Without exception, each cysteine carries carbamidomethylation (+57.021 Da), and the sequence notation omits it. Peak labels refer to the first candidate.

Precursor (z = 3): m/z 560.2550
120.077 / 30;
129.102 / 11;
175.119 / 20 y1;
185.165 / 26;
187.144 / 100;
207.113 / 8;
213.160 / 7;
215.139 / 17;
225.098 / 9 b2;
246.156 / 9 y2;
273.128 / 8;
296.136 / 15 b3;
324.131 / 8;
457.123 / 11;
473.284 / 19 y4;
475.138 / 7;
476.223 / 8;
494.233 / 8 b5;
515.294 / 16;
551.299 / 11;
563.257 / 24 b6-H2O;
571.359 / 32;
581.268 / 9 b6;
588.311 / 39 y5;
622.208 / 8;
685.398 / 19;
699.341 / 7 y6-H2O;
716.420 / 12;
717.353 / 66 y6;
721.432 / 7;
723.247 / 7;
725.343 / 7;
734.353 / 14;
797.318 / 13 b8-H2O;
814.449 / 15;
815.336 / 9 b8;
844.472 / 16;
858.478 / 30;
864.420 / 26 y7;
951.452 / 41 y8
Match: HSAPTSM(ox)SFEDQVAR (secure, 99%)
Modified residues: oxidation on M7
Calculated monoisotopic mass: 1677.7417 Da
Cleavages seen: 11 of 14
Observed mass: 1677.743 Da
Order not shown by the fragments: H1-S2, P4-T5, Q12-V13

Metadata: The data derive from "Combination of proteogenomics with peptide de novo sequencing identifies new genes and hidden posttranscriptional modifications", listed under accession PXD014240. The specimen is from Sordaria macrospora. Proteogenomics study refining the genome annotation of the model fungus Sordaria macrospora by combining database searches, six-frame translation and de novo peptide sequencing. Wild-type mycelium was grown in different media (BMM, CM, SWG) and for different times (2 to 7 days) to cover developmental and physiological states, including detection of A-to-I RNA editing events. Recorded for this sample: strain: R19027 (wild type); genotype: wild type; genome: PRJNA391581; material: mycelium; time: 7 days; medium: BMM liquid medium; method: trypsin digestion, pH 8. The protease here was trypsin.